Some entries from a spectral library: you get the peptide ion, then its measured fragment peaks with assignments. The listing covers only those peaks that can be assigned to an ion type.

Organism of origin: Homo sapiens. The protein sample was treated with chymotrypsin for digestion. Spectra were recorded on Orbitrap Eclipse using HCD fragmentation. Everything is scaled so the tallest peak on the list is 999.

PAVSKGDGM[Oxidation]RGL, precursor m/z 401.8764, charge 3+
141.102	441	a2
169.097	261	b2
171.113	293	y2-H2O
345.222	77	y3
355.197	94	b4
393.218	170	y8-CH4SO^2+
425.220	80	y8^2+
436.734	314	y9-CH4SO^2+
468.733	207	y9^2+
485.283	575	y5-CH4SO
518.266	101	y10^2+
521.786	218	y11-CH4SO^2+
549.283	314	y5
553.788	95	y11^2+
600.308	138	y6-CH4SO
657.333	999	y7-CH4SO
664.308	111	y6
721.330	520	y7
872.458	436	y9-CH4SO
936.455	89	y9
How sure: 99%